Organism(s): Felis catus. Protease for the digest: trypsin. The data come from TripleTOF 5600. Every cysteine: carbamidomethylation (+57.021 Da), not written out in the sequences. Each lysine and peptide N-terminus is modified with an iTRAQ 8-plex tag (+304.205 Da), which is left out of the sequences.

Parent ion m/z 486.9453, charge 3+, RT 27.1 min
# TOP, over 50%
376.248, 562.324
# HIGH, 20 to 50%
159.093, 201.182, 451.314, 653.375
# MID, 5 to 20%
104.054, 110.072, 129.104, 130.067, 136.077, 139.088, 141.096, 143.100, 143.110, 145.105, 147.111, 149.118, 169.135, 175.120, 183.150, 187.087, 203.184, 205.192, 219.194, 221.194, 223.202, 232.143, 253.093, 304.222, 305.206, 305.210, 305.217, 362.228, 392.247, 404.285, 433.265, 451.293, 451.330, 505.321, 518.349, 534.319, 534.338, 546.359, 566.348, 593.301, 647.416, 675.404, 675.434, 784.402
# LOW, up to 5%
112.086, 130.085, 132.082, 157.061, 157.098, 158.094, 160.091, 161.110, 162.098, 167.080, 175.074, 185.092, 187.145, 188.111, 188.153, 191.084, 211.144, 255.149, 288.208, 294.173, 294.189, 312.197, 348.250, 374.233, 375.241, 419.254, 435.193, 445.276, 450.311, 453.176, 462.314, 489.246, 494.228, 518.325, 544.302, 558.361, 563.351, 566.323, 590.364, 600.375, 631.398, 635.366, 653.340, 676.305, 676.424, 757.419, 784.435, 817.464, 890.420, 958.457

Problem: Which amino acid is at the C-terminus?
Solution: Lysine (K).

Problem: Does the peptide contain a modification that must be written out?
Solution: Modifications to report: none.

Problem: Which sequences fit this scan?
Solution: AWLMSDK
Certainty: 99%

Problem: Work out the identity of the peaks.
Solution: immonium M (104.054); immonium W (159.093); cleaved tag (305.210); a1 (348.250); b1 (376.248); y1 (451.314); a2 (534.338); b2 (562.324); y2 (566.348); y3-H2O (635.366); a3 (647.416); y3 (653.375); b3 (675.404); y4 (784.402)

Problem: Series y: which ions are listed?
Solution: y1, y2, y3 and y4.

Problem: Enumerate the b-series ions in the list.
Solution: b1, b2 and b3.

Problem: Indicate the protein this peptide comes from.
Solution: alpha-1,2-Mannosidase (MAN1A1, A0ABI7XRY3), residues 519 to 525; it is shared, with other genes numbering 1.

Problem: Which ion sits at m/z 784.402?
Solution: The peak at m/z 784.402 is the ion y4, which here means the last 4 residues (MSDK), charge 1+.